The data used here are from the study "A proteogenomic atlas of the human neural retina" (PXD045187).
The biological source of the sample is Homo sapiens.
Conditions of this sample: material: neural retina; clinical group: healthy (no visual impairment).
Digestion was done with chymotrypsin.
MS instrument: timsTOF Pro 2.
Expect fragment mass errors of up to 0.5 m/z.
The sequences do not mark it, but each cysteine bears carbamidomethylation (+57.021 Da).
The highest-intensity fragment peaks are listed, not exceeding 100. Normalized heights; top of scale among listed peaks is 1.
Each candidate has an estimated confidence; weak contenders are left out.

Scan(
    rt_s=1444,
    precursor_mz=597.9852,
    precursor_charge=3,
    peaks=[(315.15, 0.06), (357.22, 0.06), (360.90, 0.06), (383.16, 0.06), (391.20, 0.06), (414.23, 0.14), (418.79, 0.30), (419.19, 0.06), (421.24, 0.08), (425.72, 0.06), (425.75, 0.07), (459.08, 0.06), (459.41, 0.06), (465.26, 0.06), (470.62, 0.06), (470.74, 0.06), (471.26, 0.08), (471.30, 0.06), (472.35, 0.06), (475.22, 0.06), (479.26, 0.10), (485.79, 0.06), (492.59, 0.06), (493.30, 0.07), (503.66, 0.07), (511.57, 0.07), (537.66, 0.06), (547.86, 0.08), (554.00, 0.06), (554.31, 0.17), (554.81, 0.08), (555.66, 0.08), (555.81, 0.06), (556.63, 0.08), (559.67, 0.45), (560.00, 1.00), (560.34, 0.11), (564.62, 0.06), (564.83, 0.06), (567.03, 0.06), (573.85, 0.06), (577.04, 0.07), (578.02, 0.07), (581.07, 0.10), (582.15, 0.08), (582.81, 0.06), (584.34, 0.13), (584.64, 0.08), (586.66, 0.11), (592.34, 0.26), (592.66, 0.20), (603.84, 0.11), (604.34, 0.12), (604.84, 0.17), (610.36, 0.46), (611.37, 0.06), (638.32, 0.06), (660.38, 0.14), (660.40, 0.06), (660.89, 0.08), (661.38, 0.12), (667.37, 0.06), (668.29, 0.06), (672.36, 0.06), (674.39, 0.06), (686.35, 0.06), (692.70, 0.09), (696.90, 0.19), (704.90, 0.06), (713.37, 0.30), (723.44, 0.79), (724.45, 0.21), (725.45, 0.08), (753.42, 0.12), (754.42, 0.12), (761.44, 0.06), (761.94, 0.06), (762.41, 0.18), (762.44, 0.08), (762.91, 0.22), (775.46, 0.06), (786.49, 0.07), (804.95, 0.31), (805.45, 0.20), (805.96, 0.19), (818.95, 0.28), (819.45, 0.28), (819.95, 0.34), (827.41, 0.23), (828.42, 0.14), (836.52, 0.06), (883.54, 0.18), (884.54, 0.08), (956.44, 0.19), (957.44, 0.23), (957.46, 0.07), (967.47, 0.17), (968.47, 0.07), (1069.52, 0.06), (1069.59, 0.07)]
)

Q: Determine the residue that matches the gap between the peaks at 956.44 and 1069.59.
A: Difference 113.15, in line with leucine or isoleucine (L/I) (residue mass 113.08).

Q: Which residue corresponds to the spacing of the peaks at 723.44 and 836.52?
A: Difference 113.08, in line with leucine or isoleucine (L/I) (residue mass 113.08).

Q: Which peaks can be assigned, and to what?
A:
  610.36 y5
  723.44 y6
  836.52 y7
  418.79 y7++
  604.84 y10++
  560.00 y14+++
  471.26 b4
  584.34 b5
  713.37 b6
  827.41 b7
  414.23 b7++
  956.44 b8
  1069.59 b9
  762.41 b13++
  818.95 b14++
  753.42 b13-H2O++
  611.37 y5 M+1
  724.45 y6 M+1
  828.42 b7 M+1

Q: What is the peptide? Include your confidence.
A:
1) DQRAIENELLARNIH - confident, 99%

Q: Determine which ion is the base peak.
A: m/z 560.00 is assigned as y14+++, that is, the last 14 residues (QRAIENELLARNIH), charge 3+.

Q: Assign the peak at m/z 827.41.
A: At m/z 827.41: b7, corresponding to the first 7 residues (DQRAIEN), charge 1+.